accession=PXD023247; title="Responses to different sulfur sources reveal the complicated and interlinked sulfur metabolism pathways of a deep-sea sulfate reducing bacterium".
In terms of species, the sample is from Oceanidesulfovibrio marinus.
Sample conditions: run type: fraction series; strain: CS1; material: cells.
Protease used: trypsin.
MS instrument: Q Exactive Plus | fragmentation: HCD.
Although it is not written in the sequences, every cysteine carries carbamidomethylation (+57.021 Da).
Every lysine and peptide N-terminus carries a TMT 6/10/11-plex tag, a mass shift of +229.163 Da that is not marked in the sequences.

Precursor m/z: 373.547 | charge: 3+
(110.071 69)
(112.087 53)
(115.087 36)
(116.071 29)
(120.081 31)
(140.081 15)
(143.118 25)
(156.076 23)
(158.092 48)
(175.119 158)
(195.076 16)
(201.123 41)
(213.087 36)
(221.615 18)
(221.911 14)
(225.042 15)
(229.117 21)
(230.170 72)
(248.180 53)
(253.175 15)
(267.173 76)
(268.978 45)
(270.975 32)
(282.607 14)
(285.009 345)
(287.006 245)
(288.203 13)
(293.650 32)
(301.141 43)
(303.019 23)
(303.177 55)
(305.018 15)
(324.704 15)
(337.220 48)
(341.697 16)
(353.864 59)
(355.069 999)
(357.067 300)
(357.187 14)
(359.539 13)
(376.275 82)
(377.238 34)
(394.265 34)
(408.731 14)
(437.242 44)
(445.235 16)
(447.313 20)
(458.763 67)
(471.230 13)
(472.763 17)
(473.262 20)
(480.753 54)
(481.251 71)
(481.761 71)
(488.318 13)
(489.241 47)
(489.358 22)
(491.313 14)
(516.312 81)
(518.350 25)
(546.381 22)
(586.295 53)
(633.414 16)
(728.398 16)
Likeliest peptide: FRPDAGAR (confidence 0.99)
Mods: only the fixed ones; Elemental formula: C46[13C]4H80N15[15N]O13; Explained intensity: 21%; Backbone bonds with an ion: 6 of 7; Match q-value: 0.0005; Residues whose order the peaks leave open: D4-A5
Fragment annotation: 175.119 (y1); 516.312 (b2-NH3); 267.173 (b2 2+); 230.170 (intact tag); 303.177 (y3); 586.295 (y6); 112.087 (imm R-NH3); 158.092 (y1-NH3); 489.241 (y5); 437.242 (b6 2+); 377.238 (b1); 293.650 (y6 2+); 120.081 (imm F); 472.763 (b7 2+); 728.398 (b4-NH3); 357.187 (y4-NH3); 408.731 (b5 2+); 471.230 (y5-H2O)